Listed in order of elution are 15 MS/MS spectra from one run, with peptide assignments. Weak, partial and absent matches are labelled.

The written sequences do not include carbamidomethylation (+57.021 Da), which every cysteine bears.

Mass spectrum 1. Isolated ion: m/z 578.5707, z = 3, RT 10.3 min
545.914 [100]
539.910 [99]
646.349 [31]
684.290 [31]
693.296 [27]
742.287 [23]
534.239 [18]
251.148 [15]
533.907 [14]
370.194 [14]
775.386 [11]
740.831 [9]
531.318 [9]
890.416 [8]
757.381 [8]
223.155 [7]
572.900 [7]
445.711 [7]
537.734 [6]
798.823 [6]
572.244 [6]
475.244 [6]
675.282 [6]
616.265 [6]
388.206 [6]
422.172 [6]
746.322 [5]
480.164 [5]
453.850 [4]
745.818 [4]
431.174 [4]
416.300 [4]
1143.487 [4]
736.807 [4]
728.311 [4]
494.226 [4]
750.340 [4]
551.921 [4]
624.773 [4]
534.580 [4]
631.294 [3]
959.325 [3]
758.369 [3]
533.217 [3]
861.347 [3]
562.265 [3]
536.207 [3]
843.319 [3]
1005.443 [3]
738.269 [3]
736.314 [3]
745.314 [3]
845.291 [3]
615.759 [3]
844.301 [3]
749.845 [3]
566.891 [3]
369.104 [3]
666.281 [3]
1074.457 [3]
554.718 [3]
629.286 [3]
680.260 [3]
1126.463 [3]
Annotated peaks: 416.300 (y3+ +RLK) | 531.318 (y4+ +D) | 646.349 (y5+ +D) | 775.386 (y6+ +E) | 890.416 (y7+ +D) | 445.711 (y7++) | 1005.443 (y8+ +D) | 742.287 (y12++) | 798.823 (y13++ +L) | 251.148 (b2+ +HL) | 388.206 (b3+ +H) | 475.244 (b4+ +S) | 562.265 (b5+ +S) | 844.301 (b7+ +S[Phospho]D) | 959.325 (b8+ +D) | 480.164 (b8++) | 757.381 (y6-H2O+) | 758.369 (y6-NH3+) | 494.226 (y8-H2O++) | 1074.457 (y9-H3PO4+) | 537.734 (y9-H3PO4++) | 624.773 (y11-H3PO4++) | 693.296 (y12-H3PO4++) | 749.845 (y13-H3PO4++) | 370.194 (b3-H2O+) | 631.294 (b6-H3PO4+) | 746.322 (b7-H3PO4+) | 861.347 (b8-H3PO4+) | 431.174 (b8-H3PO4++) | 745.314 (b13-H3PO4++) | 223.155 (a2+) | 545.914 (parent-H3PO4+++) | 572.900 (parent-NH3+++) | 745.818 (b13-H3PO4++ 13C) | 750.340 (y13-H3PO4++ 13C)
Sequence: HLHSSS[Phospho]DDEDDRLK (90%)
PTMs: phosphorylation on S6 | Mass error: -8.7 ppm | Explained intensity: 58% | Backbone bonds with an ion: 11 of 13 | Observed mass: 1732.690 Da

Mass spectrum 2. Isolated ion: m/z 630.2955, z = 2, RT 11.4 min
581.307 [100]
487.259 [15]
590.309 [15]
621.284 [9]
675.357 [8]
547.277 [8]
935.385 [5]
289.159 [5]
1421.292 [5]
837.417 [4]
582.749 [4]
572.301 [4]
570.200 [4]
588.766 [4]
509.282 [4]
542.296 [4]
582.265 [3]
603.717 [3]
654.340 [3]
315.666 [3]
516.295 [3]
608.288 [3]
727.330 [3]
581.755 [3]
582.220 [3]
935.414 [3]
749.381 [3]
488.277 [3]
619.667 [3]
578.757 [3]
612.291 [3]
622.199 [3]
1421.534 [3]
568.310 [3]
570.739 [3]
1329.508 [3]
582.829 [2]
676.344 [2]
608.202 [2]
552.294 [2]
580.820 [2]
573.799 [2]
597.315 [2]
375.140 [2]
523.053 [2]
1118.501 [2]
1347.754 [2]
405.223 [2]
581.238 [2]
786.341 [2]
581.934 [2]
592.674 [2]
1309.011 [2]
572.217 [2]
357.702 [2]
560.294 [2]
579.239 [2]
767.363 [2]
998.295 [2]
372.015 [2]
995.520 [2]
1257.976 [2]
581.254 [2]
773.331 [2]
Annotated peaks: 289.159 (y3+ +GGR) | 487.259 (y5+ +PT) | 935.385 (y9+) | 509.282 (b5+) | 773.331 (b7+ +PS[Phospho]) | 837.417 (y9-H3PO4+) | 405.223 (b4-NH3+) | 675.357 (b7-H3PO4+) | 581.307 (parent-H3PO4++) | 621.284 (parent-H2O++)
Sequence: PARPSPS[Phospho]PTGGR (55%)
Observed mass: 1258.576 Da

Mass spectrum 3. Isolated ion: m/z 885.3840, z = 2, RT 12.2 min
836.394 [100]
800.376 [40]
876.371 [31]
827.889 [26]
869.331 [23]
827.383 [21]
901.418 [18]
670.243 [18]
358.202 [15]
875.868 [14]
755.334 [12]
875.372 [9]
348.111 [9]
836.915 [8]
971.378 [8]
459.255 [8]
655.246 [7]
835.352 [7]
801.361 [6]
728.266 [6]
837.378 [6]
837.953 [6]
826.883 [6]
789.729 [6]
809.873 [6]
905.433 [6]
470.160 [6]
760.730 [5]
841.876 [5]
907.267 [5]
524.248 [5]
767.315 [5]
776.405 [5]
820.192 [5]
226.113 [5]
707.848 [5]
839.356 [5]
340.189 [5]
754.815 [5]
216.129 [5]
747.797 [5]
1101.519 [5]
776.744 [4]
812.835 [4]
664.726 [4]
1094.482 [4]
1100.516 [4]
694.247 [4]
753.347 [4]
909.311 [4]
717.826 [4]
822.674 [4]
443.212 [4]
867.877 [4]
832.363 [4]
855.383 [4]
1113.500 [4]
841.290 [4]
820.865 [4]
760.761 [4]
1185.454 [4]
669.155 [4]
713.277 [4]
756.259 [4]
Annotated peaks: 358.202 (y3+ +PNK) | 459.255 (y4+ +T) | 800.376 (y7+ +PED) | 901.418 (y8+ +T) | 1100.516 (y10+ +AQ) | 841.876 (y15++) | 216.129 (b2+ +SK) | 470.160 (b4+ +SS[Phospho]) | 670.243 (b6+ +AE) | 869.331 (b8+ +AQ) | 836.394 (parent-H3PO4++) | 876.371 (parent-H2O++) | 1101.519 (y10+ 13C)
Sequence: SKSS[Phospho]AEAQTPEDTPNK (20%); SKS[Phospho]SAEAQTPEDTPNK (20%); S[Phospho]KSSAEAQTPEDTPNK (15%)
Observed mass: 1768.753 Da

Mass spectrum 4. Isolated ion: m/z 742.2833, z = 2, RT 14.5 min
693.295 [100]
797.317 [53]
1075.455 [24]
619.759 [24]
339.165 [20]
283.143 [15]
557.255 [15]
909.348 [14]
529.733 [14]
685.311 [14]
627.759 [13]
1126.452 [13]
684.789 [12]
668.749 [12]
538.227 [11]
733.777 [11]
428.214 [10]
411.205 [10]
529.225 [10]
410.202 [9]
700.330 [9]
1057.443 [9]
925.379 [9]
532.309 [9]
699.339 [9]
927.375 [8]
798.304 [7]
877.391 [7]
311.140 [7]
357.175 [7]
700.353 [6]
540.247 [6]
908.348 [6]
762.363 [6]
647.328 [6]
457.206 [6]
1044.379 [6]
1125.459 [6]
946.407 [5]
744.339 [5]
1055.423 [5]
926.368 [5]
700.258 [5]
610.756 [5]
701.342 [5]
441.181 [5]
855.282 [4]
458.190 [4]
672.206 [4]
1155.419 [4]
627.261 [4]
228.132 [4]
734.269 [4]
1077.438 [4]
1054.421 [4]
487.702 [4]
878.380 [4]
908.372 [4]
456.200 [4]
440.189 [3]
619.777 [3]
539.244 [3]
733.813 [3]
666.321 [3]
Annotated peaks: 532.309 (y4+) | 647.328 (y5+ +D) | 762.363 (y6+ +D) | 877.391 (y7+ +D) | 1044.379 (y8+ +S[Phospho]) | 668.749 (y10++ +YE) | 311.140 (b2+ +FY) | 440.189 (b3+ +E) | 744.339 (y6-H2O+) | 946.407 (y8-H3PO4+) | 1075.455 (y9-H3PO4+) | 1155.419 (y9-H2O+) | 538.227 (y9-H3PO4++) | 619.759 (y10-H3PO4++) | 283.143 (a2+) | 693.295 (parent-H3PO4++) | 733.777 (parent-NH3++)
Sequence: FYES[Phospho]DDDQKEK (99%)
PTMs: phosphorylation on S4 | Mass error: -2.1 ppm | Explained intensity: 40% | Backbone bonds with an ion: 7 of 10 | Observed mass: 1482.552 Da

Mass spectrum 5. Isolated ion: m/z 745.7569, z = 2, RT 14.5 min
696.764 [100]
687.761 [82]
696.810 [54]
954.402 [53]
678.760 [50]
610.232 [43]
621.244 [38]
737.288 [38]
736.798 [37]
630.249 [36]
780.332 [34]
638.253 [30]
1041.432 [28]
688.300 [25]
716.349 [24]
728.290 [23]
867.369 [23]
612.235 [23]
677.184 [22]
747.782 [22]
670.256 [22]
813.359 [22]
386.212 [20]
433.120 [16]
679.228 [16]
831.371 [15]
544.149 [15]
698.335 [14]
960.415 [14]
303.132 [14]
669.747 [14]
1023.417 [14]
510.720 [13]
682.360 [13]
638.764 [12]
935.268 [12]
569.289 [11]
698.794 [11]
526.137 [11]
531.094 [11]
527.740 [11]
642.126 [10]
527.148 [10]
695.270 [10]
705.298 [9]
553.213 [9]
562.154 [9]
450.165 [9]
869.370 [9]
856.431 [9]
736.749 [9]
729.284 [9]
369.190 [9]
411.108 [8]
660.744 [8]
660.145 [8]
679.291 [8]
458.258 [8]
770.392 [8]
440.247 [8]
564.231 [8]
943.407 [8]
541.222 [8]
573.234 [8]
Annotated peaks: 531.094 (y4+) | 660.145 (y5+ +E) | 458.258 (b4+) | 716.349 (b6+ +EE) | 831.371 (b7+ +D) | 960.415 (b8+ +E) | 679.228 (b11++ +S[Phospho]DD) | 433.120 (y4-H3PO4+) | 562.154 (y5-H3PO4+) | 642.126 (y5-H2O+) | 677.184 (y6-H3PO4+) | 935.268 (y8-H3PO4+) | 440.247 (b4-H2O+) | 569.289 (b5-H2O+) | 698.335 (b6-H2O+) | 813.359 (b7-H2O+) | 943.407 (b8-NH3+) | 630.249 (b11-H3PO4++) | 696.764 (parent-H3PO4++) | 736.749 (parent-H2O++)
Sequence: ESLKEEDES[Phospho]DDD (85%)
PTMs: phosphorylation on S9 | Mass error: +0.8 ppm | Explained intensity: 29% | Backbone bonds with an ion: 5 of 11 | Observed mass: 1489.499 Da

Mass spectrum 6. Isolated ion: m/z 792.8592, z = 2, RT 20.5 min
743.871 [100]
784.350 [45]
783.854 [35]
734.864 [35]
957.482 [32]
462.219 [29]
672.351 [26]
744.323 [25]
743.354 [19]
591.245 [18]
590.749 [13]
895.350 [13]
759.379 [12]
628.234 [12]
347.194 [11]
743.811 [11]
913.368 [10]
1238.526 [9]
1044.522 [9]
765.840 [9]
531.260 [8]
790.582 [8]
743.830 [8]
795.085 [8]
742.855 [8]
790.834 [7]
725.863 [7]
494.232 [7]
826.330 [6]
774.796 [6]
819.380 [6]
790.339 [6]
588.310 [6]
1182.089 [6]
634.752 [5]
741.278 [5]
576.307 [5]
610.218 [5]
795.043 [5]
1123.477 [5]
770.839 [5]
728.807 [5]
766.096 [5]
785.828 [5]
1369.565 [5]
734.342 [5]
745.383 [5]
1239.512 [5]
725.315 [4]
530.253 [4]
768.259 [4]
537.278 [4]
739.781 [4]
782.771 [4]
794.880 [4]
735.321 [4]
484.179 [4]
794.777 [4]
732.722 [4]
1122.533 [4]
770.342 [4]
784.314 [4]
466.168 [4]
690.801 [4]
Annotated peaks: 347.194 (y3+ +AEK) | 462.219 (y4+ +N[Deamidated]) | 672.351 (y6+ +PL) | 759.379 (y7+ +S) | 957.482 (y9+ +PT) | 1044.522 (y10+ +S) | 1369.565 (y13+ +ST[Phospho]G) | 728.807 (y14++ +S) | 484.179 (b4+) | 628.234 (b6+ +GS) | 826.330 (b8+ +PT) | 913.368 (b9+ +S) | 1238.526 (b12+ +PLN[Deamidated]) | 466.168 (b4-H2O+) | 530.253 (b6-H3PO4+) | 610.218 (b6-H2O+) | 895.350 (b9-H2O+) | 743.871 (parent-H3PO4++) | 783.854 (parent-H2O++) | 784.350 (parent-NH3++)
Sequence: KSST[Phospho]GSPTSPLN[Deamidated]AEK (60%)
Observed mass: 1583.704 Da

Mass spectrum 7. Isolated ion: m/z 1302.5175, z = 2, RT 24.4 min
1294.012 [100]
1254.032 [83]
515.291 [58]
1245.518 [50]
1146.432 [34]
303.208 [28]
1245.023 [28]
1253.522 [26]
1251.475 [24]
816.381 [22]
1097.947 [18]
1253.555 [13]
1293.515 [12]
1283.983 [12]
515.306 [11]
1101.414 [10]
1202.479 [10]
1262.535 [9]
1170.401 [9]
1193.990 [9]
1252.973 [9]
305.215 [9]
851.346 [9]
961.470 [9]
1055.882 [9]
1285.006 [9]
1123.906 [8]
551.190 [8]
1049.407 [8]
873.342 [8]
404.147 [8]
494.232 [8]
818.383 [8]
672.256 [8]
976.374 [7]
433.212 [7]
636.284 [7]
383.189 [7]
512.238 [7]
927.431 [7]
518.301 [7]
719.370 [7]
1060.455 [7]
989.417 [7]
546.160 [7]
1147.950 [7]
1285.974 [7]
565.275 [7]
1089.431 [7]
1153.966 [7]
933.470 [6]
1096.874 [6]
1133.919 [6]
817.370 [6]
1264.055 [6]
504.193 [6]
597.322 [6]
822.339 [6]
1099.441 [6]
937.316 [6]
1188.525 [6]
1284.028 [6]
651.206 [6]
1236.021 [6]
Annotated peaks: 515.291 (y4+) | 816.381 (y7+ +GED) | 1060.455 (y9+ +ED) | 1146.432 (y20++) | 961.470 (b9+) | 1188.525 (b11-NH3+) | 933.470 (a9+) | 1253.522 (parent-H3PO4++) | 1293.515 (parent-H2O++) | 1294.012 (parent-NH3++)
Sequence: QAIPEDAVHEDS[Phospho]GDEDGEDPDKR (75%)
Observed mass: 2603.020 Da

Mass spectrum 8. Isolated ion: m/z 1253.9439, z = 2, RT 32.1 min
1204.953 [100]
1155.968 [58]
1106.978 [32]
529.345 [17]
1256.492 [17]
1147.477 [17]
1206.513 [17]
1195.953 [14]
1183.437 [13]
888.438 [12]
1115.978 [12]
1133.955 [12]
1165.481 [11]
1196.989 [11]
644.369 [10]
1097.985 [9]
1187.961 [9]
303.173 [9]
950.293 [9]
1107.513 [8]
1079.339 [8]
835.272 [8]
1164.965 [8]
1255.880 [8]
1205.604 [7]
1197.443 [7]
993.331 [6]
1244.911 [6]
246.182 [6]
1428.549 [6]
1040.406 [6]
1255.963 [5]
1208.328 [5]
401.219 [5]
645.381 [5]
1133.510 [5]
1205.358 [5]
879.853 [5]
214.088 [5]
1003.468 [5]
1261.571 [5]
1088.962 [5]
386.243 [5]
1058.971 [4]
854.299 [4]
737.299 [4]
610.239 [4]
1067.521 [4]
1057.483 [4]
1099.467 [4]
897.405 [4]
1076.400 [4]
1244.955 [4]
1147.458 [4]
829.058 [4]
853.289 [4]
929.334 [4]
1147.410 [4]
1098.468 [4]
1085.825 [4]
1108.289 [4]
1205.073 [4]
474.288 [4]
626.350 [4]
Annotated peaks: 303.173 (y2+ +QR) | 529.345 (y4+ +LL) | 644.369 (y5+ +D) | 888.438 (y7+ +ED) | 1003.468 (y8+ +D) | 1428.549 (y11+ +S[Phospho]EE) | 835.272 (b6+) | 950.293 (b7+ +D) | 1079.339 (b8+ +E) | 737.299 (b6-H3PO4+) | 1204.953 (parent-H3PO4++)
Sequence: RKTS[Phospho]S[Phospho]DDES[Phospho]EEDEDDLLQR (65%); RKT[Phospho]S[Phospho]SDDES[Phospho]EEDEDDLLQR (15%); RKT[Phospho]SS[Phospho]DDES[Phospho]EEDEDDLLQR (15%)
Observed mass: 2505.873 Da

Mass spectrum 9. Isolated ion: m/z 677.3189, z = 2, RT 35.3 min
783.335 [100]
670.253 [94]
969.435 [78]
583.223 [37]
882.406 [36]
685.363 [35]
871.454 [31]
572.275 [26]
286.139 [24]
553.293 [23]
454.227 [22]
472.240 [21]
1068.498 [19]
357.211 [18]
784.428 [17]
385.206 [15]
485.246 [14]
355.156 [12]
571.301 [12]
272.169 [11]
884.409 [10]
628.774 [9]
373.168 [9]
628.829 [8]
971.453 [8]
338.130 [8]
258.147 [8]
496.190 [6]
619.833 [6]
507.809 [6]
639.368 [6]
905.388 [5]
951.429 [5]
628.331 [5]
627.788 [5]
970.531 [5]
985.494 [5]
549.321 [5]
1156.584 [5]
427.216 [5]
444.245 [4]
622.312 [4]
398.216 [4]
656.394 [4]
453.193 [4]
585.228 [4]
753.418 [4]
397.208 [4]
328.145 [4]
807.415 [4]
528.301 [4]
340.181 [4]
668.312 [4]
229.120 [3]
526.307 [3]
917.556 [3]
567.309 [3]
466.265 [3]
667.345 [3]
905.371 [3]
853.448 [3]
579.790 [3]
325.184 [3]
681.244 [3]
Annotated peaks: 272.169 (y2+ +PR) | 496.190 (y4+ +GS[Phospho]) | 583.223 (y5+ +S) | 670.253 (y6+ +S) | 783.335 (y7+ +L) | 882.406 (y8+ +V) | 969.435 (y9+ +S) | 1068.498 (y10+ +V) | 627.788 (y12++ +GE) | 286.139 (b3+ +VGE) | 385.206 (b4+ +V) | 472.240 (b5+ +S) | 571.301 (b6+ +V) | 398.216 (y4-H3PO4+) | 485.246 (y5-H3PO4+) | 572.275 (y6-H3PO4+) | 685.363 (y7-H3PO4+) | 784.428 (y8-H3PO4+) | 871.454 (y9-H3PO4+) | 951.429 (y9-H2O+) | 970.531 (y10-H3PO4+) | 1156.584 (y12-H3PO4+) | 454.227 (b5-H2O+) | 553.293 (b6-H2O+) | 753.418 (b8-H2O+) | 258.147 (a3+) | 357.211 (a4+) | 444.245 (a5+) | 628.331 (parent-H3PO4++) | 668.312 (parent-H2O++) | 373.168 (internal GEVS)
Sequence: VGEVSVLSSGS[Phospho]PR (99%)
PTMs: phosphorylation on S11 | Mass error: -7.7 ppm | Explained intensity: 81% | Backbone bonds with an ion: 9 of 12 | Observed mass: 1352.623 Da

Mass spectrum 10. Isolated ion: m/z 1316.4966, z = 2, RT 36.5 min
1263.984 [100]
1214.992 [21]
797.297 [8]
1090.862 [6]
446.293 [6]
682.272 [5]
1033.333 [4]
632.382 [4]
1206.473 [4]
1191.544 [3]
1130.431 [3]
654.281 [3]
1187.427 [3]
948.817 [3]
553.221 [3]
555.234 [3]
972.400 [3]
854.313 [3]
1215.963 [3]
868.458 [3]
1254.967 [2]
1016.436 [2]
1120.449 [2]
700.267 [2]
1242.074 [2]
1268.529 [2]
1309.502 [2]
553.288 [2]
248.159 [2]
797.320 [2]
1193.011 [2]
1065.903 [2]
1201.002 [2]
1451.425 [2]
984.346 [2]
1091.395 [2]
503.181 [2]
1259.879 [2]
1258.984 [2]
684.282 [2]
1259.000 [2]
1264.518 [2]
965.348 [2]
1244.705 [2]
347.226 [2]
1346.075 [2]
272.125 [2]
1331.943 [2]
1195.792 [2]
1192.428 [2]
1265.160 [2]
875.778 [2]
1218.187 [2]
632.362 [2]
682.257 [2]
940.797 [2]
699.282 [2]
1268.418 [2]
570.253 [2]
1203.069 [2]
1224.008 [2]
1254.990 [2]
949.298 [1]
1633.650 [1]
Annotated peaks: none
Sequence: no reliable match
Observed mass: 2630.979 Da

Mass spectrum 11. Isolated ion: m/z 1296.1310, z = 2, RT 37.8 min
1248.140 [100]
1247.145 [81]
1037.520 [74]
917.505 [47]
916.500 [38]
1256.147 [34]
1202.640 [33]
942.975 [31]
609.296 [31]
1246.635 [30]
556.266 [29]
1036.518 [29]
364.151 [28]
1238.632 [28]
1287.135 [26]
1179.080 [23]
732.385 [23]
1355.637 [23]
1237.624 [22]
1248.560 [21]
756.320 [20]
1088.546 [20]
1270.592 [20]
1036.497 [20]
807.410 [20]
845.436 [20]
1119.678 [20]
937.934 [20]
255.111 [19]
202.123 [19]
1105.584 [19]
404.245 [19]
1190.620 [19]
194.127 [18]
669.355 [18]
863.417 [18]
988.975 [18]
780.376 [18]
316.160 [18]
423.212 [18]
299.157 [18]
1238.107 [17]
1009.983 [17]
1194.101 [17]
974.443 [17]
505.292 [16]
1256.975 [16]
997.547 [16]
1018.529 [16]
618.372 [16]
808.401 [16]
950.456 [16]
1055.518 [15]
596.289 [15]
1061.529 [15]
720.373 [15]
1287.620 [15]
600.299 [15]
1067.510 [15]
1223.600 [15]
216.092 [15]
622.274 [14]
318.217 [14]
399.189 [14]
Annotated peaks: 404.245 (y4+) | 505.292 (y5+ +T) | 618.372 (y6+ +L) | 916.500 (y9+ +PSN) | 216.092 (b2+ +NT) | 556.266 (b6+) | 609.296 (b7-H2O+) | 950.456 (b10-NH3+) | 1036.497 (b11-H2O+) | 596.289 (b13-NH3++) | 937.934 (b20-H3PO4++) | 1246.635 (parent-H3PO4++) | 917.505 (y9+ 13C) | 1247.145 (parent-H3PO4++ 13C)
Sequence: NTGVSPASRPSPGTPTS[Phospho]PSNLTSGLK isolated at M+1 (35%); NTGVSPASRPS[Phospho]PGTPTSPSNLTSGLK isolated at M+1 (20%); NTGVSPASRPSPGT[Phospho]PTSPSNLTSGLK isolated at M+1 (15%); NTGVS[Phospho]PASRPSPGTPTSPSNLTSGLK isolated at M+1 (5%)
Observed mass: 2590.247 Da (M+1 peak)

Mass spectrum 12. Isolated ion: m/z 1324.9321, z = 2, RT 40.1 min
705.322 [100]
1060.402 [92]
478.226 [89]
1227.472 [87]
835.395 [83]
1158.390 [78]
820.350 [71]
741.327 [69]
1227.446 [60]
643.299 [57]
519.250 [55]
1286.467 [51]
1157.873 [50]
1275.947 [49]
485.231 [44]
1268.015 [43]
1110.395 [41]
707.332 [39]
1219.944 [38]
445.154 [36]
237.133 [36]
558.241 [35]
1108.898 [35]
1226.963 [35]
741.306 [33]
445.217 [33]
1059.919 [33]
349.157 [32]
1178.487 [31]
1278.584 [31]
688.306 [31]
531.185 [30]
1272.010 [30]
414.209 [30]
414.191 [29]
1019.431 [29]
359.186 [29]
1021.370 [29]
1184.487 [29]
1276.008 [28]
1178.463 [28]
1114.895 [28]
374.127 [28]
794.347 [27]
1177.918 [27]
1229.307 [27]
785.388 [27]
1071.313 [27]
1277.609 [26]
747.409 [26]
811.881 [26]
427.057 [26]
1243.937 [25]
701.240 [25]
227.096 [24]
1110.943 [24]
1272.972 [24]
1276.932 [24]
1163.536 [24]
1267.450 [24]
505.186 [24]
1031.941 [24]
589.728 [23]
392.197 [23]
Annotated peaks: 519.250 (y4+) | 705.322 (y5+ +W) | 820.350 (y6+ +D) | 237.133 (b2+ +VH) | 741.327 (b6+) | 688.306 (y5-NH3+) | 1157.873 (y18-H3PO4++) | 1275.947 (parent-H3PO4++)
Sequence: VHPYEDS[Phospho]DS[Phospho]S[Phospho]EDEVDWQDTR (60%)
Observed mass: 2647.850 Da

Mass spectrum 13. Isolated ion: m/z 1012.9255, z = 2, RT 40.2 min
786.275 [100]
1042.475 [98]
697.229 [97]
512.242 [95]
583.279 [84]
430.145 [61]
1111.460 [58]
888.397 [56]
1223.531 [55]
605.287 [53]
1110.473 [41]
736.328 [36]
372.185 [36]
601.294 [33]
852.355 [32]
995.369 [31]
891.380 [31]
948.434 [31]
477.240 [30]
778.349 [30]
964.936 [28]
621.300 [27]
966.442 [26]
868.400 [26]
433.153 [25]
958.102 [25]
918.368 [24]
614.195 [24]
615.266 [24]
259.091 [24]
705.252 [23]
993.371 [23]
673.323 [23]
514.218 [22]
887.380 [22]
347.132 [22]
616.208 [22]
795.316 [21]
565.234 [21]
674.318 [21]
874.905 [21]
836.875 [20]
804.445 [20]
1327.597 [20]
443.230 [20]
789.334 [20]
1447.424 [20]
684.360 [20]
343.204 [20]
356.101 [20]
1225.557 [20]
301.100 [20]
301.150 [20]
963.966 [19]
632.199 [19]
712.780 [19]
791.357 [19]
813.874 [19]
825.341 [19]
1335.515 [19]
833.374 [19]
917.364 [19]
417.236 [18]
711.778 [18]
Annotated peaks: 605.287 (y7+) | 791.357 (y9+ +GE) | 888.397 (y10+ +P) | 1042.475 (y12+ +PG) | 712.780 (y16++) | 301.150 (b4+) | 372.185 (b5+ +A) | 443.230 (b6+ +A) | 601.294 (b8+ +SA) | 1335.515 (y15-H2O+) | 778.349 (y19-H3PO4++) | 813.874 (y20-H3PO4++) | 512.242 (b7-H2O+) | 583.279 (b8-H2O+)
Sequence: ASAAAASAASGS[Phospho]PGPGEGSAGGEK (55%); ASAAAASAAS[Phospho]GSPGPGEGSAGGEK (30%)
Observed mass: 2023.836 Da

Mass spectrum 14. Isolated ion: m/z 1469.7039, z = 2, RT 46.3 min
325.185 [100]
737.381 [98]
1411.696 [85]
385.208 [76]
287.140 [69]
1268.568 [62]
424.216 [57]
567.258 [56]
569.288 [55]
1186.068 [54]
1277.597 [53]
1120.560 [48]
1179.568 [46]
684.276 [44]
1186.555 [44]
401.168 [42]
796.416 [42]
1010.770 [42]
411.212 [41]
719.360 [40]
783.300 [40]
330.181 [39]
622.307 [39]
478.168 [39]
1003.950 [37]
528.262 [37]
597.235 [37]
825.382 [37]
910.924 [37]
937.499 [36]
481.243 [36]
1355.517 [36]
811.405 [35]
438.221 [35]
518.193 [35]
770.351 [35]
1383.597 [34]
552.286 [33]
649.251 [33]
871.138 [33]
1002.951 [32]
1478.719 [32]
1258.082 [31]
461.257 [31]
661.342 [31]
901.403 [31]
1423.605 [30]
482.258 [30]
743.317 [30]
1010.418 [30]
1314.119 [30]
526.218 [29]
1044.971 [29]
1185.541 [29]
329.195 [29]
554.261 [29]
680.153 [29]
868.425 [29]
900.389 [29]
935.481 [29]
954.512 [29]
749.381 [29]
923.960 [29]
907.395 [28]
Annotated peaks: 329.195 (y3+ +PGR) | 597.235 (y5+ +TS[Phospho]) | 684.276 (y6+ +S) | 1010.418 (y9+ +PQT) | 385.208 (b4+) | 482.258 (b5+ +P) | 569.288 (b6+ +S) | 737.381 (b8+ +PA) | 935.481 (b10+ +PT) | 901.403 (y17-NH3++) | 1179.568 (y24-H3PO4++) | 1268.568 (y25-NH3++) | 719.360 (b8-H2O+)
Sequence: LAEAPSPAPTPSPTPVEDLGPQTSTS[Phospho]PGR isolated at M+1 (70%); LAEAPSPAPTPSPTPVEDLGPQTS[Phospho]TSPGR isolated at M+1 (5%); LAEAPSPAPTPSPTPVEDLGPQTST[Phospho]SPGR isolated at M+1 (5%)
Observed mass: 2937.393 Da (M+1 peak)

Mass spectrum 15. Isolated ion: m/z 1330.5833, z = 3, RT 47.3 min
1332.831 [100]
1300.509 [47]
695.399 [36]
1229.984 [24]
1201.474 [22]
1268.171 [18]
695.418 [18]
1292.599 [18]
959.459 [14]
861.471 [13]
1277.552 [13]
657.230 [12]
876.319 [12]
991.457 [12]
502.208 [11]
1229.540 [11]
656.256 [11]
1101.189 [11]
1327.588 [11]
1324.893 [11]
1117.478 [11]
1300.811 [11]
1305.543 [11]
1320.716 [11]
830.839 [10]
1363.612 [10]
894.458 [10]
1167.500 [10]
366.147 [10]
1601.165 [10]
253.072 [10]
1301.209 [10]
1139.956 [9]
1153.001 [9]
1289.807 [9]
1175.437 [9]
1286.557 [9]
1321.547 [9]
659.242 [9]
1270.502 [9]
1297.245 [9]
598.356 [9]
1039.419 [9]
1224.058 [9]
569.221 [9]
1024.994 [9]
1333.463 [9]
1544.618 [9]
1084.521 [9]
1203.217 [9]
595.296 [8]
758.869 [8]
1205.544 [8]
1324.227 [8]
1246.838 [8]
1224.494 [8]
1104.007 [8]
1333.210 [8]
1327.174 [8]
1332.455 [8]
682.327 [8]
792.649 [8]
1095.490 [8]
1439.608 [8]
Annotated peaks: 598.356 (y6+) | 695.418 (y7+ +P) | 959.459 (y9+ +PS[Phospho]) | 1167.500 (b22++) | 1224.058 (b23++ +I) | 861.471 (y9-H3PO4+) | 1324.893 (parent-NH3+++)
Sequence: YDTPIDKPSDSLSIGN[Deamidated]GDNSQQIS[Phospho]NSDTPS[Phospho]PPPGLSK (10%); YDTPIDKPSDSLSIGNGDNSQQISNSDT[Phospho]PS[Phospho]PPPGLSK isolated at M+1 (10%); YDT[Phospho]PIDKPSDSLSIGNGDNSQQISNSDTPS[Phospho]PPPGLSK isolated at M+1 (5%); YDTPIDKPSDSLSIGNGDNSQQIS[Phospho]NSDTPS[Phospho]PPPGLSK isolated at M+1 (5%)
Observed mass: 3988.728 Da

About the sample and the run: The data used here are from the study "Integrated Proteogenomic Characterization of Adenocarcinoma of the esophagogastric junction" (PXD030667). Sample origin: Homo sapiens. The sample was digested using trypsin. Tandem mass spectra were obtained on autoflex.